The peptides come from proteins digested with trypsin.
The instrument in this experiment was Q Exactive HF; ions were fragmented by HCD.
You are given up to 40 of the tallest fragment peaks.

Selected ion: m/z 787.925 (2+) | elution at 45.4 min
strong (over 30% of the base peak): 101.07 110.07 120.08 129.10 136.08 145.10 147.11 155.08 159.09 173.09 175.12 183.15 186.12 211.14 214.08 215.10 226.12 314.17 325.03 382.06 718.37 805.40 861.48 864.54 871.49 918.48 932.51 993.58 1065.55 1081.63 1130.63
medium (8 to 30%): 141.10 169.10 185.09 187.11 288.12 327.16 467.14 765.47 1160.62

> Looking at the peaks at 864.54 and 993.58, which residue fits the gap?
Peak-to-peak difference 129.04; matches glutamate (E), residue mass 129.04.

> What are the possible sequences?
DVVMHEVGHILGLR
Match probability: 99%
Could also be: nothing close

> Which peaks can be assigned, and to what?
H immonium 110.07, y1 175.12, a2 187.11, b2 215.10, b3 314.17, y7 765.47, y8 864.54, y9 993.58

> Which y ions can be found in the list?
y1, y7, y8 and y9.

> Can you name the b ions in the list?
b2 and b3.

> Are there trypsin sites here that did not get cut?
None were missed.